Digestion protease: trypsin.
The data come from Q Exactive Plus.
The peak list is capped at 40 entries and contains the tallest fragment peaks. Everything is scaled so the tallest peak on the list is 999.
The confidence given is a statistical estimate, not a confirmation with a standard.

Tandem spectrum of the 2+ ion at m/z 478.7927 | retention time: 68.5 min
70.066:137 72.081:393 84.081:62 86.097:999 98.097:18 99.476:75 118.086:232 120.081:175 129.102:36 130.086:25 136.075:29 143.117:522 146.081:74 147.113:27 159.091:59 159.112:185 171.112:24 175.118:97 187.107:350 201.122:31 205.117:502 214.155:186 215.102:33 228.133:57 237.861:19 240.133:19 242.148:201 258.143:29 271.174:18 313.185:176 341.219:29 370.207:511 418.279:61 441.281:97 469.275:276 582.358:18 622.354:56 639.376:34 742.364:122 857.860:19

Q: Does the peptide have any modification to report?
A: Yes, record carbamidomethylation on the N-terminus.

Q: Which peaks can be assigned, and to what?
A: 72.08 -> imm(V), 86.10 -> imm(L/I), 118.09 -> y1, 143.12 -> a1, 171.11 -> b1, 187.11 -> y2-H2O, 201.12 -> internal LS, 205.12 -> y2, 214.16 -> a2, 228.13 -> internal AGV, 240.13 -> internal GLS-H2O, 242.15 -> b2, 258.14 -> internal GLS, 313.19 -> b3, 341.22 -> internal AGVI, 370.21 -> b4, 441.28 -> a5, 469.28 -> b5, 582.36 -> b6, 639.38 -> b7

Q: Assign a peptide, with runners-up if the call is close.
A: [+57.0215]-IAAGVIGLSV, probability 90%

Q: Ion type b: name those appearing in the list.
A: b1, b2, b3, b4, b5, b6 and b7.